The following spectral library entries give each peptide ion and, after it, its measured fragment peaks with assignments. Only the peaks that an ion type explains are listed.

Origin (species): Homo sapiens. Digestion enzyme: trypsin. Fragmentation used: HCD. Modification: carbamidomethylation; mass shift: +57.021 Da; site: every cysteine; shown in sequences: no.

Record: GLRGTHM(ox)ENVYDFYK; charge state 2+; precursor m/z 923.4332
120.081 (4%) immonium F
129.102 (8%) y1-H2O+
130.086 (6%) y1-NH3+
136.076 (7%) immonium Y
147.113 (13%) y1+
292.165 (4%) y2-H2O+
310.176 (23%) y2+
327.213 (5%) b3+
426.163 (2%) internal-YDF
457.244 (24%) y3+
485.282 (2%) b5+
506.735 (7%) b9++
556.269 (13%) b10++
572.272 (12%) y4+
594.347 (6%) a6+
622.341 (6%) b6+
637.801 (4%) b11++
686.805 (3%) b12-NH3++
695.314 (35%) b12++
735.335 (10%) y5+
768.849 (18%) b13++
850.379 (7%) b14++
850.881 (9%) b14++ isotope
891.434 (100%) prec-CH4SO++
898.424 (4%) b8+
914.428 (5%) prec-H2O++
914.925 (13%) prec-NH3++
948.452 (4%) y7+
1012.462 (2%) b9+
1047.539 (3%) b10-CH4SO+
1077.496 (2%) y8+
1083.538 (3%) a10+
1111.529 (5%) b10+
1210.601 (3%) b11-CH4SO+
1274.591 (4%) b11+
1325.625 (11%) b12-CH4SO+
1389.622 (12%) b12+
1472.699 (4%) b13-CH4SO+
1536.692 (5%) b13+
1699.750 (2%) b14+
Match confidence: high

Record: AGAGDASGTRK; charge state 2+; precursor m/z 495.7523
84.082 (15%) immonium K-NH3
101.072 (27%) a2+
101.108 (2%) immonium K
112.088 (5%) immonium R-NH3
129.066 (100%) b2+
129.102 (9%) y1-H2O+
130.087 (3%) y1-NH3+
141.067 (8%) internal-AS-H2O
147.113 (9%) y1+
159.077 (2%) internal-AS
172.109 (5%) a3+
173.057 (3%) internal-GD
182.093 (2%) b3-H2O+
186.087 (11%) internal-GAG
187.072 (2%) internal-DA
200.103 (30%) b3+
229.129 (10%) a4+
244.093 (30%) internal-AGD
257.125 (13%) b4+
301.115 (16%) internal-GAGD
303.214 (5%) y2+
315.129 (3%) internal-AGDA
344.159 (2%) a5+
354.141 (13%) b5-H2O+
372.152 (17%) b5+
396.204 (5%) y8++
404.263 (4%) y3+
425.180 (3%) b6-H2O+
431.724 (7%) y9++
443.192 (2%) b6+
460.234 (4%) y10++
461.284 (32%) y4+
548.316 (66%) y5+
601.340 (2%) y6-H2O+
602.331 (2%) y6-NH3+
619.353 (71%) y6+
717.354 (2%) y7-NH3+
734.378 (25%) y7+
773.387 (2%) y8-H2O+
774.371 (2%) y8-NH3+
791.401 (45%) y8+
862.435 (11%) y9+
919.458 (5%) y10+
Match confidence: high

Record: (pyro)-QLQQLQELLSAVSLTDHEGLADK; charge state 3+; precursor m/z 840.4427
197.129 (42%) a2+
225.124 (39%) b2+
242.151 (32%) internal-GLA
262.140 (9%) y2+
325.188 (13%) a3+
333.176 (9%) y3+
353.182 (100%) b3+
370.210 (23%) internal-LQQ
371.191 (24%) internal-LQE
481.240 (47%) b4+
484.275 (8%) internal-LQEL
503.281 (12%) y5+
594.325 (15%) b5+
632.322 (8%) y6+
769.377 (23%) y7+
851.421 (8%) b7+
884.407 (11%) y8+
985.454 (19%) y9+
1098.538 (15%) y10+
1185.575 (40%) y11+
1284.648 (20%) y12+
1355.671 (11%) y13+
1442.706 (20%) y14+
Match confidence: high

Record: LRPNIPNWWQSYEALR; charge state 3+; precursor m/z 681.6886
136.076 (9%) immonium Y
159.092 (100%) immonium W
175.119 (18%) y1+
212.103 (35%) internal-PN
253.166 (15%) b2-NH3+
270.191 (5%) b2+
288.201 (6%) y2+
359.240 (7%) y3+
398.182 (6%) internal-PNW
424.718 (7%) y7-H2O++
481.289 (16%) b4+
488.283 (18%) y4+
496.282 (6%) b8++
566.376 (33%) a5+
589.321 (8%) b9++
594.372 (52%) b5+
651.342 (27%) y5+
653.343 (6%) b10++
722.360 (5%) internal-PNIPNW
725.342 (5%) y11++
738.378 (98%) y6+
805.469 (66%) b7+
848.429 (9%) y7-H2O+
849.414 (24%) y7-NH3+
866.434 (92%) y7+
963.556 (22%) a8+
974.518 (6%) b8-NH3+
991.541 (44%) b8+
1052.516 (46%) y8+
1149.624 (9%) a9+
1177.627 (9%) b9+
Match confidence: high

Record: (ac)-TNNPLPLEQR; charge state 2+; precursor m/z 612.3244
116.070 (5%) a1+
175.118 (4%) y1+
183.148 (7%) internal-PL-CO
211.143 (5%) internal-PL
240.097 (16%) b2-H2O+
258.107 (21%) b2+
303.174 (8%) y2+
321.682 (5%) y5++
325.187 (3%) internal-NPL
354.139 (10%) b3-H2O+
355.123 (6%) b3-NH3+
372.150 (16%) b3+
426.746 (6%) y7++
432.220 (6%) y3+
452.173 (4%) b4-NH3+
469.208 (3%) b4+
483.768 (3%) y8++
603.804 (3%) prec-NH3++
625.334 (5%) y5-NH3+
642.354 (91%) y5+
755.431 (12%) y6+
852.490 (100%) y7+
966.535 (22%) y8+
Match confidence: high